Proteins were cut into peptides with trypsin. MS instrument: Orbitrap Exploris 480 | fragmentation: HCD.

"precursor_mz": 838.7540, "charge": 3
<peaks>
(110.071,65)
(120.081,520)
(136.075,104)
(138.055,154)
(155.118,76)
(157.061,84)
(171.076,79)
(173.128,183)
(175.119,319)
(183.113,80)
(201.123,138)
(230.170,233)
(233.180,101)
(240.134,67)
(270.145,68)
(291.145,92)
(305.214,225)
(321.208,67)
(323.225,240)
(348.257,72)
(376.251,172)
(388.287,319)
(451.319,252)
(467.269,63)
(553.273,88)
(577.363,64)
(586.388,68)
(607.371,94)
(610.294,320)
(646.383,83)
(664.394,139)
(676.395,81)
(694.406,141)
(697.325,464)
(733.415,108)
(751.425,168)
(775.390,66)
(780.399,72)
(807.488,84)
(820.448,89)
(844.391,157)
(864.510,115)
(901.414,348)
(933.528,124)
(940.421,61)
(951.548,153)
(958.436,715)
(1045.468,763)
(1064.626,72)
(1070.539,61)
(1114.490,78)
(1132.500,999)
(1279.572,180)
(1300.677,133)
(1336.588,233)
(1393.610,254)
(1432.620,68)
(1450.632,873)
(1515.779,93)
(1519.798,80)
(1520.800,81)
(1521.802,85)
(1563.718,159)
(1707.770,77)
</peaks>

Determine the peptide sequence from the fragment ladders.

Since the precursor at m/z 838.7540 has charge 3+, its neutral mass is 2513.240 Da.

y ions, from the C-terminus, starting at water plus a proton (19.018):
y1 175.119: +156.101 = R
y ion 553.273: +378.154 = a gap that this step does not resolve
y ion 610.294: +57.021 = G
y ion 697.325: +87.031 = S
y ion 844.391: +147.066 = F
y ion 901.414: +57.023 = G
y ion 958.436: +57.022 = G
y ion 1045.468: +87.032 = S
y ion 1132.500: +87.032 = S
y ion 1279.572: +147.072 = F
y ion 1336.588: +57.016 = G
y ion 1393.610: +57.022 = G
y ion 1450.632: +57.022 = G
y ion 1563.718: +113.086 = L/I
y ion 1707.770: +144.052 = perhaps G + S (order unknown)
From: last y ion; to: whole peptide (MH+); difference: 806.48 = a gap that this step does not resolve

Start at 1.007 (a proton) and follow the b series from the N-terminus:
b2 201.123: +200.116 = perhaps L/I + S, or T + V (order unknown)
b ion 807.488: +606.365 = a gap that this step does not resolve
b ion 864.510: +57.022 = G
b ion 951.548: +87.038 = S
b ion 1064.626: +113.078 = L/I

That gives [200.116][606.365]GSLGGGFSSGGFSG[378.154]R; these steps do not settle the rest. L stands for leucine or isoleucine, which have the same mass.

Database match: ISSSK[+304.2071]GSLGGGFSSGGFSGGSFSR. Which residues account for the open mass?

- IS: calculated 200.116, observed 200.116
- SSK[+304.2071]: calculated 606.366, observed 606.365
- GSFS: calculated 378.154, observed 378.154
Calculated mass 2513.247 Da; observed 2513.240 Da.

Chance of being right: 0.99
Ion assignments:
| m/z | ion |
|---|---|
| 1132.500 | y12 |
| 1450.632 | y16 |
| 1045.468 | y11 |
| 958.436 | y10 |
| 120.081 | immonium F |
| 697.325 | y7 |
| 901.414 | y9 |
| 610.294 | y6 |
| 175.119 | y1 |
| 1393.610 | y15 |
| 1336.588 | y14 |
| 305.214 | cleaved tag |
| 173.128 | a2 |
| 1279.572 | y13 |
| 1563.718 | y17 |
| 844.391 | y8 |
| 951.548 | b7 |
| 694.406 | SSSK[+304.2071] internal |
| 664.394 | SSK[+304.2071]G internal |
| 201.123 | b2 |
| 933.528 | b7-H2O |
| 864.510 | b6 |
| 607.371 | SSK[+304.2071] internal |
| 553.273 | y5 |
| 807.488 | b5 |
| 183.113 | b2-H2O |
| 1114.490 | y12-H2O |
| 1707.770 | y19 |
| 1064.626 | b8 |
| 270.145 | b3-H2O |
| 1432.620 | y16-H2O |
| 577.363 | SK[+304.2071]G internal |
| 467.269 | b7-H2O 2+ |
| 940.421 | y10-H2O |
| 1070.539 | y20 2+ |